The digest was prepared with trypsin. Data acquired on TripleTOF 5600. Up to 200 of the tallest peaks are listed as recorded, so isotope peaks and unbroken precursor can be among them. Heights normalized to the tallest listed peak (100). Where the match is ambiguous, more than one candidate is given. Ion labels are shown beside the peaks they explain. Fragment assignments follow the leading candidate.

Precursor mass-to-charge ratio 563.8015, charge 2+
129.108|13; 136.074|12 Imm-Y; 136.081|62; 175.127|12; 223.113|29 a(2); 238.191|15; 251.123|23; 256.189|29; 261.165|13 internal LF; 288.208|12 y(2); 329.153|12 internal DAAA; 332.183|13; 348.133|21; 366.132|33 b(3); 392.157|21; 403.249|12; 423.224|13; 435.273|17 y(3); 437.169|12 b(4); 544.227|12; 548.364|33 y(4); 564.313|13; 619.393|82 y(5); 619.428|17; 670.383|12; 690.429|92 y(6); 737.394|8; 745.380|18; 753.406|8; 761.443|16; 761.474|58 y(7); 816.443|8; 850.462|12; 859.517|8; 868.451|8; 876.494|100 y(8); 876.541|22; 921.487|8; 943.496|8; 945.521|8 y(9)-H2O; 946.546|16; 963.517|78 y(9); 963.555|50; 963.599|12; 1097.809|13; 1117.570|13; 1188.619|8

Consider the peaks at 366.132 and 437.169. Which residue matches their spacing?
gap=71.037; residue=alanine (A); residue mass=71.037

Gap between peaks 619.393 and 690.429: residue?
Observed difference: 71.036. Matching residue: alanine (A). Residue mass: 71.037.

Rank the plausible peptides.
YSDAAALFLR
Confidence in the match: high, 99%
Runners-up: none found

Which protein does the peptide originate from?
Uncharacterized protein (Zm00014a_011344, A0A3L6FR05, Zea mays), residues 188 to 197; the same sequence is also encoded elsewhere (other genes: 3).